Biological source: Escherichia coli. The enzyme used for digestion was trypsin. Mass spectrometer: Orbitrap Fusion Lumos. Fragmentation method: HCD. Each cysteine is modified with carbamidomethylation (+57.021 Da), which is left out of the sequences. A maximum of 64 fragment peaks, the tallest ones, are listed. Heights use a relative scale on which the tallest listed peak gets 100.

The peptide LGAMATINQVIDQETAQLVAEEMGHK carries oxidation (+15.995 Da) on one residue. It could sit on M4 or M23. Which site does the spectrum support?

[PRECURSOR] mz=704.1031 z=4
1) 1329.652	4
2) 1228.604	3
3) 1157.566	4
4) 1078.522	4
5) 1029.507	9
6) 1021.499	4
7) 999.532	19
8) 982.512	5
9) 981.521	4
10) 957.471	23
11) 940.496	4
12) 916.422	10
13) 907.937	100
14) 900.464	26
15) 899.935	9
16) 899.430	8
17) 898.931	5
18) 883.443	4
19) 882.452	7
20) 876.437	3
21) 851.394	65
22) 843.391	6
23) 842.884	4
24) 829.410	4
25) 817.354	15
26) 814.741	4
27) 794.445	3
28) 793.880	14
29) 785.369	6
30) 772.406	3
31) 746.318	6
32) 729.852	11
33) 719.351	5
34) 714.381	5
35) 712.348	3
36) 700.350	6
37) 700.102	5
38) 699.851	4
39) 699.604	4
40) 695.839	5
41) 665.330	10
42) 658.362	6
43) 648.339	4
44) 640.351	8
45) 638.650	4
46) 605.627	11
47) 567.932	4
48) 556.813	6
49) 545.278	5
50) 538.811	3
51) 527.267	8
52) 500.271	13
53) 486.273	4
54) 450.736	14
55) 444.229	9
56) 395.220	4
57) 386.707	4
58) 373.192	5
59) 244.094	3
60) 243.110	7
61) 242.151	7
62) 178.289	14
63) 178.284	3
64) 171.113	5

The modification lies on M23, hence LGAMATINQVIDQETAQLVAEEM(+15.99)GHK. Modification at M23 explains y_15++ at 851.394, b_9 at 900.464 and y_16++ at 907.937; modification at M4 does not.

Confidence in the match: 0.99
Annotation: 746.318: y_6, 817.354: y_7 +A, 916.422: y_8 +V, 1029.507: y_9 +L, 1157.566: y_10 +Q, 1228.604: y_11 +A, 1329.652: y_12 +T, 665.330: y_12++, 729.852: y_13++ +E, 793.880: y_14++ +Q, 851.394: y_15++ +D, 567.932: y_15+++, 907.937: y_16++ +I, 605.627: y_16+++, 957.471: y_17++ +V, 638.650: y_17+++, 1021.499: y_18++ +Q, 1078.522: y_19++ +N, 719.351: y_19+++, 171.113: b_2 +LG, 242.151: b_3 +A, 373.192: b_4 +M, 444.229: b_5 +A, 545.278: b_6 +T, 658.362: b_7 +I, 772.406: b_8 +N, 900.464: b_9 +Q, 999.532: b_10 +V, 785.369: y_14-NH3++, 842.884: y_15-NH3++, 898.931: y_16-H2O++, 899.430: y_16-NH3++, 527.267: b_6-H2O, 640.351: b_7-H2O, 882.452: b_9-H2O, 883.443: b_9-NH3, 981.521: b_10-H2O, 982.512: b_10-NH3, 699.604: parent-H2O++++, 699.851: parent-NH3++++, 243.110: NQ internal, 244.094: DQ internal, 700.102: parent-NH3++++ 13C, 700.350: parent-NH3++++ 13C2, 843.391: y_15-NH3++ 13C, 899.935: y_16-NH3++ 13C